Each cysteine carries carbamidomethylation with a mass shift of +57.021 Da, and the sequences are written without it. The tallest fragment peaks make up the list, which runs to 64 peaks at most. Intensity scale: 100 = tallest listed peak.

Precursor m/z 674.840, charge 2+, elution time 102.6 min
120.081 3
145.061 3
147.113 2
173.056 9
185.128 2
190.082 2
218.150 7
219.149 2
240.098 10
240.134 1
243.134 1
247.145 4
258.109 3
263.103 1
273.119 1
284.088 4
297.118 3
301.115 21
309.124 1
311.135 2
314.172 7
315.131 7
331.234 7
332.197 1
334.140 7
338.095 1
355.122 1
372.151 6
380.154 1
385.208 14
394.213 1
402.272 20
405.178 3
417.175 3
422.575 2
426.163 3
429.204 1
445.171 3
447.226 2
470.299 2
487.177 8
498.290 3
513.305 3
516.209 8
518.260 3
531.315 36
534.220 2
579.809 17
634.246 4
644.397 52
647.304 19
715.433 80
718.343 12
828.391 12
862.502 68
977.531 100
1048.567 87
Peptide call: [Carbamyl]-EQADFALEALAK [0.45]; or [Carbamyl]-EQADFAIEALAK [0.45]
These differ only by I and L, which have the same mass.
Neutral mass: 1347.665 Da
Ion assignments, assuming the first:
* 120.081 = immonium F
* 145.061 = a(1)
* 147.113 = y(1)
* 173.056 = b(1)
* 185.128 = internal AL
* 218.150 = y(2)
* 243.134 = internal LE
* 263.103 = internal DF
* 273.119 = a(2)
* 284.088 = b(2)-17
* 301.115 = b(2)
* 314.172 = internal ALE
* 315.131 = internal QAD
* 331.234 = y(3)
* 332.197 = internal FAL
* 334.140 = internal ADF
* 355.122 = b(3)-17
* 372.151 = b(3)
* 385.208 = internal ALEA
* 402.272 = y(4)
* 405.178 = internal ADFA
* 447.226 = internal DFAL
* 487.177 = b(4)
* 513.305 = y(5)-18
* 531.315 = y(5)
* 579.809 = y(11)-18^2
* 634.246 = b(5)
* 644.397 = y(6)
* 715.433 = y(7)
* 862.502 = y(8)
* 977.531 = y(9)
* 1048.567 = y(10)

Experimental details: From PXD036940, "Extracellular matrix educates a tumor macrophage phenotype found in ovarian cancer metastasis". Sample: Homo sapiens. Digestion: trypsin. The experiment used Q Exactive as its mass spectrometer.